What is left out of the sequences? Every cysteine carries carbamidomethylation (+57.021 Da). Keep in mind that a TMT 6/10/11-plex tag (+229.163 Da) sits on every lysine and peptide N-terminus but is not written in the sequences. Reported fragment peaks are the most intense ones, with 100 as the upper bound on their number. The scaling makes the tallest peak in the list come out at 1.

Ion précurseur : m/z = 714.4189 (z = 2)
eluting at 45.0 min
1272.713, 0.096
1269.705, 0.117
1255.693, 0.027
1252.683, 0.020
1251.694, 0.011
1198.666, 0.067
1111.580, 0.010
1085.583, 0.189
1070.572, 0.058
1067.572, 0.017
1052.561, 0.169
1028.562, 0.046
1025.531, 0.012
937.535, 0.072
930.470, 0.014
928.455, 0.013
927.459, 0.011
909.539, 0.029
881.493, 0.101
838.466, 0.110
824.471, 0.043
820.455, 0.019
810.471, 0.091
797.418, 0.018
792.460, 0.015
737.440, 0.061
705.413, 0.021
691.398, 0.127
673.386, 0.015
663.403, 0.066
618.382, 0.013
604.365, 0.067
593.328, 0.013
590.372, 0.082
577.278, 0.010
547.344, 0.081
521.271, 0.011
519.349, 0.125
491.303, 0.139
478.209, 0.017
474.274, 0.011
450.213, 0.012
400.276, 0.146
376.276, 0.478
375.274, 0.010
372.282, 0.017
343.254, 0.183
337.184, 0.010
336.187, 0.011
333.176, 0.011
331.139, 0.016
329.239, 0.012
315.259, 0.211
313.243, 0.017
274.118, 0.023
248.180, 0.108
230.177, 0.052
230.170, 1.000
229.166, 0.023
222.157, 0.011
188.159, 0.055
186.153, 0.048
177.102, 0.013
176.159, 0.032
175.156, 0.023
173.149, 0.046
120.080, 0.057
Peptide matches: {"LGFGSFVDK": "tentative", "IGFGSFVDK": "tentative"}
Mass alone cannot separate the I and L versions.
Identified fragments under the best match: imm. F (120.080), whole tag (230.170), a1 (315.259), b1 (343.254), a2 (372.282), y1 (376.276), b2 (400.276), y2-NH3 (474.274), y2 (491.303), a3 (519.349), b3 (547.344), y3 (590.372), b4 (604.365), a5 (663.403), b5-H2O (673.386), b5 (691.398), precursor-H2O++ (705.413), y4 (737.440), a6 (810.471), b6-H2O (820.455), y5 (824.471), b6 (838.466), y6 (881.493), a7 (909.539), b7 (937.535), y7 (1028.562), b8 (1052.561), y8-H2O (1067.572), y8 (1085.583)

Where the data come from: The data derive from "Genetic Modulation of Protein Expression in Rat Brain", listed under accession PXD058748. The sample was prepared from Rattus norvegicus. The sample: material: whole brain. For digestion, trypsin was used. MS instrument: Orbitrap Fusion | fragmentation: HCD.